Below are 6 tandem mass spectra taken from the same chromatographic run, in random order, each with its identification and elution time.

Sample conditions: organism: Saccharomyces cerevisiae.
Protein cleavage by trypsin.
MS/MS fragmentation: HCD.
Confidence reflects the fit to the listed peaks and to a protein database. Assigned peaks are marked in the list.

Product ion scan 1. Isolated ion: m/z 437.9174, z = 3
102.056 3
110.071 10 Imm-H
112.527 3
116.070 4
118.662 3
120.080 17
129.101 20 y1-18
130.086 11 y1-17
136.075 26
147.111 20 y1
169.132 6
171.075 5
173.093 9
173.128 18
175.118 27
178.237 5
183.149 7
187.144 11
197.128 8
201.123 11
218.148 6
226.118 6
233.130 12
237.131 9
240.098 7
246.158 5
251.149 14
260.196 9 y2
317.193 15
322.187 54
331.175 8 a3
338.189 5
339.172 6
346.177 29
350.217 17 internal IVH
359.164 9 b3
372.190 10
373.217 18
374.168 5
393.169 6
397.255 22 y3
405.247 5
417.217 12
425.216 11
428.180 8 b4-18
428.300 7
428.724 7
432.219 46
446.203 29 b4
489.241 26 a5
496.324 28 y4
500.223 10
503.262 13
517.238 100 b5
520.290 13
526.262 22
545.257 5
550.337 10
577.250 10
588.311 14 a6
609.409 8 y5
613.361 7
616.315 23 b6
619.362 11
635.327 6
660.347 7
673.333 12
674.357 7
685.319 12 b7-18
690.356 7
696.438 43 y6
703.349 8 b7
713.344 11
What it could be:
  RSDSAVSIVHLK: near certain, 99%
RT: 61.8 min

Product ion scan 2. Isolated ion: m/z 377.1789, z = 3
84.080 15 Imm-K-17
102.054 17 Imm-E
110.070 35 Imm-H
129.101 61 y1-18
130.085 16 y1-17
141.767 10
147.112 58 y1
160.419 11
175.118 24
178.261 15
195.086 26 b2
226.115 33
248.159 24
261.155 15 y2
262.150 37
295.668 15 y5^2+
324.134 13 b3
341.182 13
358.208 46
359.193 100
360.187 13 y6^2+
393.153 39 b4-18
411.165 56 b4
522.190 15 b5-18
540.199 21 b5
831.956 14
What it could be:
  HGESESNKNK: near certain, 99%
RT: 18.4 min

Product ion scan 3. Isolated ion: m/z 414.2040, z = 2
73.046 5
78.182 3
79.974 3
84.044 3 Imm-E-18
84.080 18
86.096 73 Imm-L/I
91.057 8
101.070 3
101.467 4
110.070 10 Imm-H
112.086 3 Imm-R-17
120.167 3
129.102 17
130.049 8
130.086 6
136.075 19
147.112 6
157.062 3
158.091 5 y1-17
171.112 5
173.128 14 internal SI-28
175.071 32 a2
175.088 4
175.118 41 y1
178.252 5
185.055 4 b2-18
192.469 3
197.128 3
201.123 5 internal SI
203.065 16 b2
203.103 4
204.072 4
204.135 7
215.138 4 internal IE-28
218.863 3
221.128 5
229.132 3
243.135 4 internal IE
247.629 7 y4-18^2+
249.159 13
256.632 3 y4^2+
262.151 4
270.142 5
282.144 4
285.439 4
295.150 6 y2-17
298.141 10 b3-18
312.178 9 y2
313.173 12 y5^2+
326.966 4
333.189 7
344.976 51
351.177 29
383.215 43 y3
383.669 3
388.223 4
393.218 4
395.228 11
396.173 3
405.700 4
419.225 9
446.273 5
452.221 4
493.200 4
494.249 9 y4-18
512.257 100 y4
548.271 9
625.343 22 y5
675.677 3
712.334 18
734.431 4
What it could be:
  DSIEAHR: near certain, 98%
RT: 37.0 min

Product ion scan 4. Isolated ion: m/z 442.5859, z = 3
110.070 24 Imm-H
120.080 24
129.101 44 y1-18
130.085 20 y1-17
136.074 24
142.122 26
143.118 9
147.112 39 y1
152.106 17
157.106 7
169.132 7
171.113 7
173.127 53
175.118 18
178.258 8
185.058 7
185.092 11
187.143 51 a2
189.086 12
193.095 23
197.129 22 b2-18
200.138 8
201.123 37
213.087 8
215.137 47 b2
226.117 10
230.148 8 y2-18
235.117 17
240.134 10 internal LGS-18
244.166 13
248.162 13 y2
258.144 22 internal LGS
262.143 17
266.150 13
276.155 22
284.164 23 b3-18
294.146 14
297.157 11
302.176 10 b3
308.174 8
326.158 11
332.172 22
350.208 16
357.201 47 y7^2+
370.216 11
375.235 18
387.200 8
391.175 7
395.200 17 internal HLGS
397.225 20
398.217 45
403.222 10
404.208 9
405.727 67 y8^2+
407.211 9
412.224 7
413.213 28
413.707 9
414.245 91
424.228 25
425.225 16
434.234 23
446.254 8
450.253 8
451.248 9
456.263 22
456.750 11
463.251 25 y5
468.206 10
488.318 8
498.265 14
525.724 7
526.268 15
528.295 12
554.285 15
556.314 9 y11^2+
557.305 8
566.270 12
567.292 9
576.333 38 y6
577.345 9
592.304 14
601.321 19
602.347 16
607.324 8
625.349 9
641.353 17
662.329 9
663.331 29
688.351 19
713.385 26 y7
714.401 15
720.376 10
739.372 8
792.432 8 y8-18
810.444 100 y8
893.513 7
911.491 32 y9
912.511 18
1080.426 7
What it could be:
  LTSITPHLGSATK: near certain, 99%
RT: 63.7 min

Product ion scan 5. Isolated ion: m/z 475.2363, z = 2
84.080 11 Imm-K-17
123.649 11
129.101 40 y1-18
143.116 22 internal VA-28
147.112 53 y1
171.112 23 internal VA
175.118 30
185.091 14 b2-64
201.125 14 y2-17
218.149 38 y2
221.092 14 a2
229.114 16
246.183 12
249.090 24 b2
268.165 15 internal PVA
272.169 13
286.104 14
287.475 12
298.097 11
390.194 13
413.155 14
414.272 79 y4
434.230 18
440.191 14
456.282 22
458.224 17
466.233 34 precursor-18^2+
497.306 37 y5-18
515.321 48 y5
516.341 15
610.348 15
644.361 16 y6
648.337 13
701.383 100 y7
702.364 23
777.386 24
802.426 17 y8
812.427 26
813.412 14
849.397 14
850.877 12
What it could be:
  M[Oxidation]TGETPVAK: near certain, 99%
RT: 38.3 min

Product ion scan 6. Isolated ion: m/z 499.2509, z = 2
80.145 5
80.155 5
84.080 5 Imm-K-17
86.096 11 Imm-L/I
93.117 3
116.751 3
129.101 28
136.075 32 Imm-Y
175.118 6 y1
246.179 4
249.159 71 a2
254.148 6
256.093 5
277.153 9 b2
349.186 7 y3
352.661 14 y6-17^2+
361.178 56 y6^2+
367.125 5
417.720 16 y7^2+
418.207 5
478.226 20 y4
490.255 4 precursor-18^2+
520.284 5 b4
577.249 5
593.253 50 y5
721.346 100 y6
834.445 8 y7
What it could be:
  YIKDESSR: near certain, 99%
RT: 33.8 min